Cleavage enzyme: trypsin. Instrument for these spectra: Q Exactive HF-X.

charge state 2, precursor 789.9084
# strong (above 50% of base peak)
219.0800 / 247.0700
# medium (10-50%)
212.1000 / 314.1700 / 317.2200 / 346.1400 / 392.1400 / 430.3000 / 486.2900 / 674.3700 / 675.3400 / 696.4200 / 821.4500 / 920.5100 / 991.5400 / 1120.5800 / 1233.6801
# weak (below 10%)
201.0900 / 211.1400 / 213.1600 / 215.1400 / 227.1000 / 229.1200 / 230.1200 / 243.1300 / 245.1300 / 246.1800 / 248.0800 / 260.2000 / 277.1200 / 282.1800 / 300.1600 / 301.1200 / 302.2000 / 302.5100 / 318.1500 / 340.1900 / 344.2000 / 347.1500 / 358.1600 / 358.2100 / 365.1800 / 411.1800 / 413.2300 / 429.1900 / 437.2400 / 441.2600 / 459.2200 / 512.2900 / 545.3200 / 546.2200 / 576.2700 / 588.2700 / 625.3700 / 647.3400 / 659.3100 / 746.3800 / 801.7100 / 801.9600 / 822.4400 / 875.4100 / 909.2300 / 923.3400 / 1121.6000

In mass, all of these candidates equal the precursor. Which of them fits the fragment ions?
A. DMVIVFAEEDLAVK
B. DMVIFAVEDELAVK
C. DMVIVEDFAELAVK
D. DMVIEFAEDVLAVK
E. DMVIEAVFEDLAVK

E: DMVIEAVFEDLAVK.

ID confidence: 99%
Labelled peaks: internal VI (213.1600), a(2) (219.0800), y(2) (246.1800), b(2) (247.0700), internal IEA (314.1700), y(3) (317.2200), a(3) (318.1500), internal MVI (344.2000), b(3) (346.1400), internal EDL (358.1600), internal FED (392.1400), y(4) (430.3000), b(4) (459.2200), y(5) (545.3200), b(5) (588.2700), b(6) (659.3100), y(6) (674.3700), y(7) (821.4500), y(8) (920.5100), y(9) (991.5400), y(10) (1120.5800), y(11) (1233.6801)